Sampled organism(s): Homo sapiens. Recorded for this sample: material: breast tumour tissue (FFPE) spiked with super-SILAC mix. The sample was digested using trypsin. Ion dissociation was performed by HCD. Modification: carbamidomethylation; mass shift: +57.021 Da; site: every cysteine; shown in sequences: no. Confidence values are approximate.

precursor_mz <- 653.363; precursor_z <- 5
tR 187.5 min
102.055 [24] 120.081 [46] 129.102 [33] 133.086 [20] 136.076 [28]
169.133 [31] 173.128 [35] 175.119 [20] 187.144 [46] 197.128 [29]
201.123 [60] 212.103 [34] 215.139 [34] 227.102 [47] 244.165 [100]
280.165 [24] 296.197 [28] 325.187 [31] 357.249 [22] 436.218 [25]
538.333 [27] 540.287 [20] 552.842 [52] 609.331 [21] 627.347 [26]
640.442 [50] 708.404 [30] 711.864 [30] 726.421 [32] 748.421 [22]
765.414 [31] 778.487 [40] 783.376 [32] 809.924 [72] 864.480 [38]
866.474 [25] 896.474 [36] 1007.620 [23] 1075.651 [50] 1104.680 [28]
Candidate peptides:
  LPIPESQVITINPELPVEEAAEDYAKKLR (prob. 90%)
Chemical formula: C147H240N36O47
Protein: 6-phosphogluconolactonase (PGLS, O95336)
Residues: 103-131
Species: Homo sapiens
Residues the ladder does not order: L1-Q7, I9-E14, P16-V17, E18-D23, Y24-L28
Fragment matches:
y1: 175.119
y6: 778.487
y12(2+): 711.864
y14(2+): 809.924
y14(3+): 540.287
y15(2+): 866.474
b7: 765.414
b8: 864.480
int INP: 325.187
imm. E: 102.055
imm. Y: 136.076